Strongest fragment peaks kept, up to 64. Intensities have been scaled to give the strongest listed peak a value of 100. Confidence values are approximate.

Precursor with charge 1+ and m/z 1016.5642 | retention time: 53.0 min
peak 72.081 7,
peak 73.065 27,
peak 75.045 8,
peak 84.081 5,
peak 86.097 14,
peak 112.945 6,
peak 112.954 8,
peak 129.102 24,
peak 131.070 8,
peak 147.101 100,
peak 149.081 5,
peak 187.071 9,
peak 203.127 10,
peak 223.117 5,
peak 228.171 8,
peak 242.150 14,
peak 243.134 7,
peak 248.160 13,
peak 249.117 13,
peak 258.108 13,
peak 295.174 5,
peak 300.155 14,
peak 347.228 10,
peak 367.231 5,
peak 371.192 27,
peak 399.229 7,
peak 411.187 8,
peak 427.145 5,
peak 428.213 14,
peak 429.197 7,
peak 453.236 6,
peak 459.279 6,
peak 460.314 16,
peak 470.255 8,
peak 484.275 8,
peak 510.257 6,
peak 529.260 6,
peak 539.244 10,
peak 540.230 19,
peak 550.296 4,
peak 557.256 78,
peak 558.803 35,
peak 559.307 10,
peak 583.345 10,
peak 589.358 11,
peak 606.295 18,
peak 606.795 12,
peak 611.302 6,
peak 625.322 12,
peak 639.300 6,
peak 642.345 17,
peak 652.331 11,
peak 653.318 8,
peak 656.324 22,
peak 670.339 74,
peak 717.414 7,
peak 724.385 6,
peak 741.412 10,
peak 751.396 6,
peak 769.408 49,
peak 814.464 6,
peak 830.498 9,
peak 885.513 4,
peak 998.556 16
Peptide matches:
* GEIQEIVKT - 99%
Precursor error: +1.9 ppm; Share of listed intensity explained: 55%; Bonds covered: 6 of 8; Measured neutral mass: 1015.557 Da; Order not shown by the fragments: G1-E2, K8-T9
Interpreted peaks: b5 at 557.256, b6 at 670.339, b7 at 769.408, internal EIQ at 371.192, b5-NH3 at 540.230, a6 at 642.345, y4 at 460.314, p-H2O at 998.556, b3 at 300.155, b4 at 428.213, internal IQ at 242.150, immonium L/I at 86.097, internal QE at 258.108, y2 at 248.160, y5 at 589.358, b6-H2O at 652.331, y3 at 347.228, a7 at 741.412, b5-H2O at 539.244, y7 at 830.498, b2 at 187.071, b6-NH3 at 653.318, b4-NH3 at 411.187, internal IQEI at 484.275, internal VK at 228.171, internal EI at 243.134, y6 at 717.414, immonium V at 72.081, a5 at 529.260, b7-H2O at 751.396, immonium K-NH3 at 84.081

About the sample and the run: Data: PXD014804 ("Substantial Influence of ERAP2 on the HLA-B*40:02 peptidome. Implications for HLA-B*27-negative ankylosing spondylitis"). Species: Homo sapiens. The sample: strain: HMy2.C1R transfected with HLA-B*40:02; material: B lymphoblastoid cells; extract: HLA class I-bound peptides (W6/32 immunoaffinity, acid elution). Sample preparation did not include digestion with a protease. Acquisition details: instrument Q Exactive, fragmentation HCD.